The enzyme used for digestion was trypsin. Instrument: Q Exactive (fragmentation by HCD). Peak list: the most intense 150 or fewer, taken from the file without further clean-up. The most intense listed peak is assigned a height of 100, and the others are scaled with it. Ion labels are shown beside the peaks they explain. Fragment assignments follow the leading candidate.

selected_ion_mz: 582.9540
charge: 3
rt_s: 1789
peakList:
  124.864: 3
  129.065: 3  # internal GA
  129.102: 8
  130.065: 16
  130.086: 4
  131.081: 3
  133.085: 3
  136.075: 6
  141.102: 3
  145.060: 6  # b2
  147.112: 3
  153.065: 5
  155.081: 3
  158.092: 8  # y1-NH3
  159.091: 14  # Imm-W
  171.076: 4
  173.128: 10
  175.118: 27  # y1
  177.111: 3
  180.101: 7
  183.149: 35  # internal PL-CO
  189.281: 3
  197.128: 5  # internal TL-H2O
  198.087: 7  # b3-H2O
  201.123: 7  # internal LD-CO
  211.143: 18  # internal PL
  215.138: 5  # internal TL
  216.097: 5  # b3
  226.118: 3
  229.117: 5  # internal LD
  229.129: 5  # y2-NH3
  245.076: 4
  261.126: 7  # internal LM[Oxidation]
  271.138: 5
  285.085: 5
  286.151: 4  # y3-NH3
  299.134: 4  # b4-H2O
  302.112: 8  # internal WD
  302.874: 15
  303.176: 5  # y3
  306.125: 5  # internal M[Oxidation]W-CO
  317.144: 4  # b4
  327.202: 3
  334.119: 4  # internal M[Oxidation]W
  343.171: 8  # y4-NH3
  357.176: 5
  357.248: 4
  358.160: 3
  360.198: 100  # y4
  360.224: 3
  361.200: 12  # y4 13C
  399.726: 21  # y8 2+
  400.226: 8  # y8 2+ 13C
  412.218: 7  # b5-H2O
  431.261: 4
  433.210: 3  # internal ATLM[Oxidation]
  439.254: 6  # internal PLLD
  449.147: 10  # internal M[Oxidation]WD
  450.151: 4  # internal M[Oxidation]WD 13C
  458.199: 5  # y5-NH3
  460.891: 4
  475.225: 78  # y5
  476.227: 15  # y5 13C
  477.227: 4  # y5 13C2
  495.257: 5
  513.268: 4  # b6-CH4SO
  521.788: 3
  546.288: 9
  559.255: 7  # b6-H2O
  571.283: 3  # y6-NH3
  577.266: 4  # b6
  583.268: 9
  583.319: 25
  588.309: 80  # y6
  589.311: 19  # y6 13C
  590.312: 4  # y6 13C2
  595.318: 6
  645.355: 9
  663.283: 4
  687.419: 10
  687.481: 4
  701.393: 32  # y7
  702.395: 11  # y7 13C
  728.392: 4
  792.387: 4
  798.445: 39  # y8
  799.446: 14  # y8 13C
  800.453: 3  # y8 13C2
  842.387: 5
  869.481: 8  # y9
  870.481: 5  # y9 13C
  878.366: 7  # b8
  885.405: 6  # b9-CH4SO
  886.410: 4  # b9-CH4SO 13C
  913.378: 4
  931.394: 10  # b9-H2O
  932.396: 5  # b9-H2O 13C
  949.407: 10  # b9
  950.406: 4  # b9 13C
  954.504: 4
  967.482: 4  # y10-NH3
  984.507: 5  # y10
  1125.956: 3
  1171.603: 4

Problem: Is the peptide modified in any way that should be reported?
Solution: Yes: oxidation on M6.

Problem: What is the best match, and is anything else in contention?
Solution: GSATLM[Oxidation]WDAPLLDGGAR 99%

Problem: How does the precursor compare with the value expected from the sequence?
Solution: The calculated m/z equals 582.9542; accordingly, the error equals -0.3 ppm.

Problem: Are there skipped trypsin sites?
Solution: Missed cleavages: none.